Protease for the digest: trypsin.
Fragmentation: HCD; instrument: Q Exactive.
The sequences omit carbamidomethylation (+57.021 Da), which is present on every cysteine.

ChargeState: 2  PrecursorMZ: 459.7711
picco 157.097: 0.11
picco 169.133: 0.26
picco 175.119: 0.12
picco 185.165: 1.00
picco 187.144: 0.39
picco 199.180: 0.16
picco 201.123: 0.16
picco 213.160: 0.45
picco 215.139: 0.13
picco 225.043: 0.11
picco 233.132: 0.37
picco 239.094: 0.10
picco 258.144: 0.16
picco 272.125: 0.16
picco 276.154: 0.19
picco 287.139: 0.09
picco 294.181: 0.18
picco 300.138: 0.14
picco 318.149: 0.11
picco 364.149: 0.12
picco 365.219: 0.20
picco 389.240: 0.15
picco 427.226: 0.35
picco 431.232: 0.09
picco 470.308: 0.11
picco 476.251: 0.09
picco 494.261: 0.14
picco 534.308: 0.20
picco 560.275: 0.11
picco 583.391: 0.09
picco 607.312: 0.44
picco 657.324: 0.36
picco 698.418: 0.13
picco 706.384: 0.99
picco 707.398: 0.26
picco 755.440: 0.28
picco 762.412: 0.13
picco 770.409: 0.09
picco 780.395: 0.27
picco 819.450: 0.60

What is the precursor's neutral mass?
The value is 917.528 Da, the product of (m/z − 1.00728) and 2.

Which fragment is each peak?
y2 276.15 | y3 389.24 | y5 607.31 | y6 706.38 | b2 213.16 | y2-H2O 258.14 | a2 185.17 | internal-VSM-H2O 300.14 | internal-VSM 318.15 | internal-LVSM 431.23

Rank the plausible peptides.
VLVSMIEK (confidence 0.99)
Probable co-eluting peptide: M[Oxidation]LYEAFK (2+, m/z 459.23): y2 294.18 | y3 365.22 | y4 494.26 | y5 657.32 | y6 770.41